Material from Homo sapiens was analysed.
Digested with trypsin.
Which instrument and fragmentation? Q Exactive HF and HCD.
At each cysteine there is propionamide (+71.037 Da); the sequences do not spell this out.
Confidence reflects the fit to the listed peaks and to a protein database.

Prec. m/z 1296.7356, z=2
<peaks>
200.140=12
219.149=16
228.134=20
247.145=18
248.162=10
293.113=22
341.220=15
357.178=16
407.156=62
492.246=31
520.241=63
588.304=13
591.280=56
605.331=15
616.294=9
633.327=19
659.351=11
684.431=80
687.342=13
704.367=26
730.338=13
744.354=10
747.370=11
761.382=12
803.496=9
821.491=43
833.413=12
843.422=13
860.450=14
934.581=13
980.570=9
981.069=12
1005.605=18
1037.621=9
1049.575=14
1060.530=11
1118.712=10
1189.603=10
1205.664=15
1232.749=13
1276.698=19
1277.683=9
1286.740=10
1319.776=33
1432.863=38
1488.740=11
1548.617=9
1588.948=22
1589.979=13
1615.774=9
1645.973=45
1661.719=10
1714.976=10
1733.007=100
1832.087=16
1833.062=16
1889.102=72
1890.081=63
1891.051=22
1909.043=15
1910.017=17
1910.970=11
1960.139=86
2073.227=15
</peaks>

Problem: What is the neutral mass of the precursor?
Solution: Neutral mass = 2 × (m/z − 1.00728) = 2591.457 Da.

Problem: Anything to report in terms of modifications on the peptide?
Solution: No, there is none to report.

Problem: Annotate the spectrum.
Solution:
y6: 684.431
y7: 821.491
y8: 934.581
y9: 1005.605
y10: 1118.712
y11: 1232.749
y12: 1319.776
y13: 1432.863
y15: 1588.948
y16: 1645.973
y17: 1733.007
y18: 1832.087
y19: 1889.102
y20: 1960.139
y20(2+): 980.570
y21: 2073.227
b2: 293.113
b3: 407.156
b4: 520.241
b5: 633.327
b6: 704.367
b7: 761.382
b8: 860.450
b19: 1909.043
y7-H2O: 803.496
y17-H2O: 1714.976
b5-NH3: 616.294
b6-NH3: 687.342
b7-NH3: 744.354
b8-NH3: 843.422
b19-H2O: 1891.051
a4: 492.246
a5: 605.331
int NL-CO: 200.140
int NL: 228.134
int NLI: 341.220
int ENL: 357.178
y20(2+) 13C: 981.069

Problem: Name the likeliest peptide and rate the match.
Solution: YENLIAGVSGGVLSNLALHPLDLVK
Match probability: 0.99